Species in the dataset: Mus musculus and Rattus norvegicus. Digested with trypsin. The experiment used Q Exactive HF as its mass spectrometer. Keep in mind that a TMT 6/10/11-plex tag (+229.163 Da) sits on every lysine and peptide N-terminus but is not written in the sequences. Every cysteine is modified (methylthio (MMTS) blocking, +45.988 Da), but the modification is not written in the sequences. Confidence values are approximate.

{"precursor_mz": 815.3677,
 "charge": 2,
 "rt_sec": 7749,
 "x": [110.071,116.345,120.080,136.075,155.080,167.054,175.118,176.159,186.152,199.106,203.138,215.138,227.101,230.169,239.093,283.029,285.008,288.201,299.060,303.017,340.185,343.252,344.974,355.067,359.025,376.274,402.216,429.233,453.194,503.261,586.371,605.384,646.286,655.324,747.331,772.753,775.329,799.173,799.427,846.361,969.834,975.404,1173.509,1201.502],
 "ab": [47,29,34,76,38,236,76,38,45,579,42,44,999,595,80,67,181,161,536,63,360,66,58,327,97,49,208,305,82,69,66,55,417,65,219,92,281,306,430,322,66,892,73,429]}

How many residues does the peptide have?
13 residues long.

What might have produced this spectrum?
GDEDEAEPEPELA
Reliability: 99%

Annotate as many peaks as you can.
203.138 is y2; 230.169 is intact tag; 340.185 is internal PEL; 402.216 is b2; 429.233 is y4; 453.194 is internal EPEP; 503.261 is a3; 646.286 is b4; 655.324 is y6; 747.331 is a5; 775.329 is b5; 846.361 is b6; 975.404 is b7; 1173.509 is a9; 1201.502 is b9

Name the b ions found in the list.
b2, b4, b5, b6, b7 and b9.

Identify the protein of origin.
Endoplasmic reticulum protein SC65 (P3h4, Q64375, Rattus norvegicus), residues 431 to 443.